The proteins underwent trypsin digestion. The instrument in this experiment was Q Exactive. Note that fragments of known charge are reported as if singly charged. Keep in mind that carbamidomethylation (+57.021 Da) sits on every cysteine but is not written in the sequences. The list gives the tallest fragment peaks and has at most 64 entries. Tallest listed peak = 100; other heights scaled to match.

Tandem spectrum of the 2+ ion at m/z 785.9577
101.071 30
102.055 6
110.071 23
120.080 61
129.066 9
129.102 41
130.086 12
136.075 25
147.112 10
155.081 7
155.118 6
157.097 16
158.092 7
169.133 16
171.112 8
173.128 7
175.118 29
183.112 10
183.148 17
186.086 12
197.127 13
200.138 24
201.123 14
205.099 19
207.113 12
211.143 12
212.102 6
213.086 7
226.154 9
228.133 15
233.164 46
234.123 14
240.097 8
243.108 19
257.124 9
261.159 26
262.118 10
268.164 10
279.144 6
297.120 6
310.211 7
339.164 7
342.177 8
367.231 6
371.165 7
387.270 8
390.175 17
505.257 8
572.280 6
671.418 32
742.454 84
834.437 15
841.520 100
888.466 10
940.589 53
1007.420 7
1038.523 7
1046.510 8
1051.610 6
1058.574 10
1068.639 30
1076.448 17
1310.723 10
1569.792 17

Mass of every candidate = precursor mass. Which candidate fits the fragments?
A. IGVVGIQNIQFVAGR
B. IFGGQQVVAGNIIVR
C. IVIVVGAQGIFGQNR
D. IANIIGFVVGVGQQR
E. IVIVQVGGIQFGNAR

Result: B, IFGGQQVVAGNIIVR. Matched ions (b and y): 2 for A, 8 for B, 1 for C, 1 for D and 1 for E.

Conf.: confident, 99%
Peak identities: Imm-Q (101.071), Imm-F (120.080), int. AG (129.066), y1-NH3 (158.092), int. VA (171.112), y1 (175.118), int. GQ (186.086), int. QV-CO (200.138), int. QV (228.133), a2 (233.164), int. GGQ (243.108), int. QQ (257.124), b2 (261.159), int. FGG (262.118), int. VAGN (342.177), int. GGQQ (371.165), y3 (387.270), int. FGGQ (390.175), y6 (671.418), y7 (742.454), y8 (841.520), y9 (940.589), y10 (1068.639)